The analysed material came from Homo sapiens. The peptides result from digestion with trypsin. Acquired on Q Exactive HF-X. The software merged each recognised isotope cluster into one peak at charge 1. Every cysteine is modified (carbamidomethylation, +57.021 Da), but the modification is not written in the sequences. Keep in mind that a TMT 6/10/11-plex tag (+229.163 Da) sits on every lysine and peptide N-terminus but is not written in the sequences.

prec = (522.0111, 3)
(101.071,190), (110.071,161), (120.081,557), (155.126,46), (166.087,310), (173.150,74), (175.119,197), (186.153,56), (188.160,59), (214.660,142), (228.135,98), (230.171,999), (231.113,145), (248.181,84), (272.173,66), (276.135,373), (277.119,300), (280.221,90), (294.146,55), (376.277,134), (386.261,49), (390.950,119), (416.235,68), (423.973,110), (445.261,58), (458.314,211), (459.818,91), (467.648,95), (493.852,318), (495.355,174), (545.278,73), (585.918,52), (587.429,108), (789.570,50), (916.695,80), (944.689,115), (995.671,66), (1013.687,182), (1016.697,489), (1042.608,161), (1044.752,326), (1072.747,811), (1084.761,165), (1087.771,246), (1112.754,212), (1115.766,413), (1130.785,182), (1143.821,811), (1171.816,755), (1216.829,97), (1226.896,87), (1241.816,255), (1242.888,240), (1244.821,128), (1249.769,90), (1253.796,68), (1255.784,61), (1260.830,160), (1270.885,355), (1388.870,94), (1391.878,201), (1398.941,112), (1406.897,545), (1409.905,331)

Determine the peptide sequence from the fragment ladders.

At charge 3+, a precursor m/z of 522.0111 gives a neutral mass of 1563.011 Da.

Stepping through the b ions from the N-terminus, beginning from a proton (1.007):
b1 587.429: +586.422 = K(+229.16) with the terminal +229.16
b2 944.689: +357.260 = K(+229.16)
b3 1072.747: +128.058 = Q
b4 1171.816: +99.069 = V
b5 1270.885: +99.069 = V
b6 1398.941: +128.056 = Q
From the last b ion to the whole peptide (MH+ - H2O): 147.07 = F

Calculated mass 1563.012 Da; matched peptide KKQVVQF.

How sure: confident
Matched peaks: whole tag = 230.171, b3 = 1072.747, a4 = 1143.821, b4 = 1171.816, F immonium = 120.081, y2-H2O = 276.135, b5 = 1270.885, a3 = 1044.752, y1 = 166.087, y2-NH3 = 277.119, a5 = 1242.888, Q immonium = 101.071, b2 = 944.689, b6 = 1398.941, b1 = 587.429, a2 = 916.695, y2 = 294.146